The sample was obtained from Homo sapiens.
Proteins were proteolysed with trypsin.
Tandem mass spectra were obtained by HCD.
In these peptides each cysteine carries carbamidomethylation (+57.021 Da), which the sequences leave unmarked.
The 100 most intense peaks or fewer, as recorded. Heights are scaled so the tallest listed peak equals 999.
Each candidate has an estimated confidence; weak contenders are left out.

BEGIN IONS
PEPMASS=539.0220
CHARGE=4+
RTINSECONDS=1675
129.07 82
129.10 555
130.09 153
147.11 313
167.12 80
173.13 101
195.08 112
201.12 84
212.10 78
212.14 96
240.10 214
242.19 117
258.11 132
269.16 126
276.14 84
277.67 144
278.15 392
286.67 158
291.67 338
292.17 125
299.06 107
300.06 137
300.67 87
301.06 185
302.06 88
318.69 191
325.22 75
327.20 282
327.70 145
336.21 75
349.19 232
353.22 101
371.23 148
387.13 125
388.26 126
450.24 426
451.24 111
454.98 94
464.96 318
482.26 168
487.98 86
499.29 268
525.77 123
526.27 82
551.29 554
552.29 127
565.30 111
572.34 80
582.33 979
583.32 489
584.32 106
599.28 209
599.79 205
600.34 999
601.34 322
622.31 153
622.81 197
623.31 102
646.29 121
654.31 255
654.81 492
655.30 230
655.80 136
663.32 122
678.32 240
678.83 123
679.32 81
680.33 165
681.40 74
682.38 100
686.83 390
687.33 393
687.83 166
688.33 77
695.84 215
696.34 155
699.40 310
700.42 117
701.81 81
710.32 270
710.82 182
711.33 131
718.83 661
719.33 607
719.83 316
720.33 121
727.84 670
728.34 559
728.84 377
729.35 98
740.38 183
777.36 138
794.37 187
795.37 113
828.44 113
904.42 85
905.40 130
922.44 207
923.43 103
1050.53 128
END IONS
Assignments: 147.11 y1 +K, 278.15 y2 +M, 349.19 y3 +A, 450.24 y4 +T, 551.29 y5 +T, 680.33 y6 +E, 794.37 y7 +N, 922.44 y8 +Q, 1050.53 y9 +K, 525.77 y9²⁺, 599.28 y10²⁺ +M(+15.99), 663.32 y11²⁺ +Q, 727.84 y12²⁺ +E, 242.19 b2 +KL, 371.23 b3 +E, 499.29 b4 +Q, 600.34 b5 +T, 300.67 b5²⁺, 699.40 b6 +V, 828.44 b7 +E, 129.10 y1-H2O, 130.09 y1-NH3, 904.42 y8-H2O, 905.40 y8-NH3, 654.31 y11-H2O²⁺, 654.81 y11-NH3²⁺, 695.84 y12-CH4SO²⁺, 718.83 y12-H2O²⁺, 353.22 b3-H2O, 482.26 b4-NH3, 582.33 b5-H2O, 291.67 b5-H2O²⁺, 681.40 b6-H2O, 682.38 b6-NH3, 572.34 a5, 173.13 int(TV-CO), 201.12 int(TV), 240.10 int(EQ-H2O), 258.11 int(EQ), 276.14 int(M(+15.99)K), 292.17 b5-H2O²⁺ 13C, 526.27 y9²⁺ 13C, 552.29 y5 13C, 599.79 y10²⁺ 13C, 601.34 b5 13C, 655.30 y11-NH3²⁺ 13C, 655.80 y11-NH3²⁺ 13C2, 696.34 y12-CH4SO²⁺ 13C, 719.33 y12-H2O²⁺ 13C, 719.83 y12-H2O²⁺ 13C2, 720.33 y12-H2O²⁺ 13C3, 728.34 y12²⁺ 13C, 728.84 y12²⁺ 13C2, 729.35 y12²⁺ 13C3, 795.37 y7 13C, 923.43 y8 13C
Putative peptide: KLEQTVEQM(+15.99)KQNETTAMK
P(correct): 99%
Modified residues: oxidation on M9
Formula: C88H153N25O33S2
Monoisotopic mass: 2152.0504 Da
Precursor error: +3.9 ppm
Explained intensity: 68%
Protein: Calcium-binding and coiled-coil domain-containing protein 2 (CALCOCO2, Q13137)
Residues: 281-298
Taxon: Homo sapiens
Residues the ladder does not order: K1-L2